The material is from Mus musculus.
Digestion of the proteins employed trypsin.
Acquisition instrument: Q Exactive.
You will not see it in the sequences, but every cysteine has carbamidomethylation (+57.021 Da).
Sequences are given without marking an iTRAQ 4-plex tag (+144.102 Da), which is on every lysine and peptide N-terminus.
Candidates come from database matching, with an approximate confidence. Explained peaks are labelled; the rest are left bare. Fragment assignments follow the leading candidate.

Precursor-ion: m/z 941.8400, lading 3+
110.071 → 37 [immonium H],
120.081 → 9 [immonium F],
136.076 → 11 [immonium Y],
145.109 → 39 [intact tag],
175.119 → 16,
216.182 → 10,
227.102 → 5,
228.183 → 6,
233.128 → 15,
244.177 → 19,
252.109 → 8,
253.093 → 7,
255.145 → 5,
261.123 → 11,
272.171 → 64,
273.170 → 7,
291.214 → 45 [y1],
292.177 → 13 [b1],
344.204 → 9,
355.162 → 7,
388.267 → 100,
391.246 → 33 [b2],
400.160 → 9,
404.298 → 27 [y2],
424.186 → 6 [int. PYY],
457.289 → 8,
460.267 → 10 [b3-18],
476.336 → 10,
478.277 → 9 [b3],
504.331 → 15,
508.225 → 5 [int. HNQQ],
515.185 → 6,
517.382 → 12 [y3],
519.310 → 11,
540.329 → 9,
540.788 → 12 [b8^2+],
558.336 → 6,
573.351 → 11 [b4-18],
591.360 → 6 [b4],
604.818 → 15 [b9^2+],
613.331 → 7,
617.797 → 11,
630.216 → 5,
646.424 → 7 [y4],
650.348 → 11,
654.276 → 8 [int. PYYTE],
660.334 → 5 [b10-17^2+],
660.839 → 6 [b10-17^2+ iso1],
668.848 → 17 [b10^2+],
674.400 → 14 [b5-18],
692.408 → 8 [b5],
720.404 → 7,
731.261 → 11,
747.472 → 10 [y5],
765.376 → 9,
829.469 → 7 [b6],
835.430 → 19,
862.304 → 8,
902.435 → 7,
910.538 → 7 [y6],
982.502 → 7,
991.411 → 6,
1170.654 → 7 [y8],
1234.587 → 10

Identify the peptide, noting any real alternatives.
{"FVSLTHHNQQVFAPYYTEILK": "firm, 99%"}

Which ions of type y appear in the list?
y1, y2, y3, y4, y5, y6 and y8.

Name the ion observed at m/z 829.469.
The ion b6 gives the peak at m/z 829.469; it corresponds to the first 6 residues (FVSLTH), charge 1+.

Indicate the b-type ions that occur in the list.
b1, b2, b3, b4, b5, b6, b8, b9 and b10.